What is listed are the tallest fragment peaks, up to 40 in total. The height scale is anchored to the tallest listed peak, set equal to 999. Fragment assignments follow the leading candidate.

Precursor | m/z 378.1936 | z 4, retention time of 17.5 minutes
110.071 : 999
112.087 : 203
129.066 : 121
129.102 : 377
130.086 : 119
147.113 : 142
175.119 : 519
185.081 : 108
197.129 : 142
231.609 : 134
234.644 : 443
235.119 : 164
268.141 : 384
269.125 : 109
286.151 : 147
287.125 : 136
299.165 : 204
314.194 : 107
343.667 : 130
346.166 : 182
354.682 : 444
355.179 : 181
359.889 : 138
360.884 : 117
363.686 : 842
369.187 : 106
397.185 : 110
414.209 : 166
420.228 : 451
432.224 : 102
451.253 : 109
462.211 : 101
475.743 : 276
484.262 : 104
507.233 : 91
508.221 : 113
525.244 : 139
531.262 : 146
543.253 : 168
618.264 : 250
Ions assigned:
175.119,y1
234.644,y3^2+
299.165,y4^2+
363.686,y5^2+
420.228,y6^2+
484.262,y7^2+
286.151,b2
543.253,b4
314.194,y2-17
451.253,y3-17
354.682,y5-18^2+
475.743,y7-17^2+
268.141,b2-18
269.125,b2-17
397.185,b3-18
525.244,b4-18
414.209,int. REQ
110.071,immonium H
112.087,immonium R-17
Interpretation: EREQQIEEHRR - 99%
Formula: C60H100N24O22
Calculated mass: 1508.7444 Da
Mass error: +0.6 ppm
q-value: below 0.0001
Protein's organism: Homo sapiens
Neutral mass: 1508.745 Da
Order taken from the database: E1-R2, E3-Q4, H9-R10

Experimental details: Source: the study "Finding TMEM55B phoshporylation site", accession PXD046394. Organism(s): Homo sapiens. GFP-Trap immunoprecipitation from U2OS lysates, SDS-PAGE, and excision of gel bands. Proteins were reduced with TCEP, alkylated with chloroacetamide and digested with chymotrypsin. Analysed by nanoLC on an Orbitrap Fusion Lumos; phosphosites scored with Mascot/ptmRS. Experimental condition: strain: U2OS; material: cells; genotype: TMEM55B wild type-GFP expression (adenovirus); treatment: sodium arsenite; dose: 300 µM; time: 2 h; extract: GFP pull-down, gel band, chymotrypsin digest. Fragment spectra were generated by HCD and measured on Orbitrap Fusion Lumos.